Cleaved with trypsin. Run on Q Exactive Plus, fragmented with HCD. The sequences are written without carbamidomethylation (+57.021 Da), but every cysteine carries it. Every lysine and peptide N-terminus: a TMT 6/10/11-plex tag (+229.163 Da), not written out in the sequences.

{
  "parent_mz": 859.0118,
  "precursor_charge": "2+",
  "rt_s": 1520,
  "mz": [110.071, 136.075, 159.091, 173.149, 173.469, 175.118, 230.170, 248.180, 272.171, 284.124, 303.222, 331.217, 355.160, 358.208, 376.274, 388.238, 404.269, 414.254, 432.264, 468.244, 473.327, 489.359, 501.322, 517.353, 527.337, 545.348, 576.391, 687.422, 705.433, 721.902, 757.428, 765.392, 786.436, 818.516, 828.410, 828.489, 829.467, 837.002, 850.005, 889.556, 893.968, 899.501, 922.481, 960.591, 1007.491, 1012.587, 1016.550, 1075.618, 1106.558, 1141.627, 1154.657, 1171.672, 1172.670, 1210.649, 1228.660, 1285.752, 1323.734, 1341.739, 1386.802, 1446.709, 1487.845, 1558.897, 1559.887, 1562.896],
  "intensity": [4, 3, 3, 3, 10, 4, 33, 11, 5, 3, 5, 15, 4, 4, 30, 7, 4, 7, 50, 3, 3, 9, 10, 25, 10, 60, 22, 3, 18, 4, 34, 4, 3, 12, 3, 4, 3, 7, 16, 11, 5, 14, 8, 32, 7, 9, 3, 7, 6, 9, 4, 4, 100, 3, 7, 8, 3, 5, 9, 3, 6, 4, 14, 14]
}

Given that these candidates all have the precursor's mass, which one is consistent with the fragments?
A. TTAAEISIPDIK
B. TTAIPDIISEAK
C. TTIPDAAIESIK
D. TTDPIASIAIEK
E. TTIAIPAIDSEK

Answer: C, TTIPDAAIESIK. Matching the b and y ions to the spectrum gives 8 for A, 7 for B, 20 for C, 9 for D and 8 for E.

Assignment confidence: 99%
Assigned peaks: 230.170 intact tag; 284.124 internal-PDA; 303.222 a_1; 331.217 b_1; 355.160 internal-PDAA; 376.274 y_1; 404.269 a_2; 414.254 b_2-H2O; 432.264 b_2; 468.244 internal-PDAAI; 489.359 y_2; 517.353 a_3; 527.337 b_3-H2O; 545.348 b_3; 576.391 y_3; 687.422 y_4-H2O; 705.433 y_4; 757.428 b_5; 818.516 y_5; 850.005 p-H2O++; 889.556 y_6; 899.501 b_7; 960.591 y_7; 1012.587 b_8; 1075.618 y_8; 1141.627 b_9; 1154.657 y_9-H2O; 1172.670 y_9; 1210.649 b_10-H2O; 1228.660 b_10; 1285.752 y_10; 1323.734 b_11-H2O; 1341.739 b_11; 1386.802 y_11